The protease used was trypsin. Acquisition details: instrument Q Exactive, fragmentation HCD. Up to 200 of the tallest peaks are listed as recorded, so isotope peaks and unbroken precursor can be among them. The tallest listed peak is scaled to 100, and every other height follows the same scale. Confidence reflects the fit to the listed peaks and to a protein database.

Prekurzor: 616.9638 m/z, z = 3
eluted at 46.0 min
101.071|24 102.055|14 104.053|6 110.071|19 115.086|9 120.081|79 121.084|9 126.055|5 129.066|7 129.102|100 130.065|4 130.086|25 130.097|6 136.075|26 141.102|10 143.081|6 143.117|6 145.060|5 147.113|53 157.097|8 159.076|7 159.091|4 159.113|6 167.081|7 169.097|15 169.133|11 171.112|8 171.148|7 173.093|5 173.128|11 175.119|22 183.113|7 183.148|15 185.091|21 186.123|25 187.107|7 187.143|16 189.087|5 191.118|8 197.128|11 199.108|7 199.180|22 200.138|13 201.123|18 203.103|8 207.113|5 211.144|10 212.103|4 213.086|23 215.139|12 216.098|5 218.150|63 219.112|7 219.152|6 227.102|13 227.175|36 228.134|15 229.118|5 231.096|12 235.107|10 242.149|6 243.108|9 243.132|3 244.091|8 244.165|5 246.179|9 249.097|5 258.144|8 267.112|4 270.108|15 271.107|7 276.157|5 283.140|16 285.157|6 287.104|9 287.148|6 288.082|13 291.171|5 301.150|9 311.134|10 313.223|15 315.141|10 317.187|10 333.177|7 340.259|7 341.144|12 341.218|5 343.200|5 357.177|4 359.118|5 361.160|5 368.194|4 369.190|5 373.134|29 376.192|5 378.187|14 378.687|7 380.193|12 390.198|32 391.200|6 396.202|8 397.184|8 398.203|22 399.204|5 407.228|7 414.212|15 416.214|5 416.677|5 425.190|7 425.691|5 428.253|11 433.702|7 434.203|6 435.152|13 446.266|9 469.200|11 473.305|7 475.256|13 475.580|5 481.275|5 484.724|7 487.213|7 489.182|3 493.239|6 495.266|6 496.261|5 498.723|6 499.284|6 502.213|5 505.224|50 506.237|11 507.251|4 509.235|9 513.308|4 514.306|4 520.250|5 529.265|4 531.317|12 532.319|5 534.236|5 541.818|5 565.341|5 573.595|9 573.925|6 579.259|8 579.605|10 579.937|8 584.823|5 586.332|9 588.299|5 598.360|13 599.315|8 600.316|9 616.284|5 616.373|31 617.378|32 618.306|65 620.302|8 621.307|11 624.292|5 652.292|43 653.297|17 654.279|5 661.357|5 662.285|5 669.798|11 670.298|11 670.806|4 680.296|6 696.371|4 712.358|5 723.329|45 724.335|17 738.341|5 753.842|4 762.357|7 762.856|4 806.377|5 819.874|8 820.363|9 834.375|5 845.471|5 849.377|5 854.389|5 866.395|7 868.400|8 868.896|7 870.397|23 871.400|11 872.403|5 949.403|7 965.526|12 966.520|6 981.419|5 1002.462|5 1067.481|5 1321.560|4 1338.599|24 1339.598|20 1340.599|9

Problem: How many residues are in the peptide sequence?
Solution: Its length is 17 residues.

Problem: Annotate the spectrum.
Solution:
147.11,y1
218.15,y2
333.18,y3
390.20,y4
505.22,y5
652.29,y6
723.33,y7
870.40,y8
1338.60,y12
669.80,y12^2
762.36,y14^2
819.87,y15^2
868.40,y16^2
211.14,b2
129.10,y1-H2O
130.09,y1-NH3
200.14,y2-H2O
201.12,y2-NH3
487.21,y5-H2O
1321.56,y12-NH3
753.84,y14-NH3^2
183.15,a2
244.09,internal GDA
270.11,internal PDG
288.08,internal N[Deamidated]GD
301.15,internal DGK
341.14,internal PEN
359.12,internal N[Deamidated]GDA
398.20,internal PDGK
435.15,internal FN[Deamidated]GD
469.20,internal PENQ
101.07,Q immonium
102.06,E immonium
120.08,F immonium
121.08,F immonium iso1
219.15,y2 iso1
391.20,y4 iso1
399.20,internal PDGK iso1
653.30,y6 iso1
670.30,y12^2 iso1
724.34,y7 iso1
762.86,y14^2 iso1
868.90,y16^2 iso1
871.40,y8 iso1
872.40,y8 iso2
1339.60,y12 iso1
1340.60,y12 iso2

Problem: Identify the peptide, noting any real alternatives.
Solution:
1. IPDGKPENQFAFN[Deamidated]GDAK (prob. 99%)

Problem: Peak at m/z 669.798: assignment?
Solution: m/z 669.798 is y12^2: the last 12 residues (PENQFAFNGDAK), charge 2+.

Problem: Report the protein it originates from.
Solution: Inorganic pyrophosphatase (Nurf-38, O77460), residues 245 to 261; the same sequence is also encoded elsewhere (other genes: 2).

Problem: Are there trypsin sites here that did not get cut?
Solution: It has none.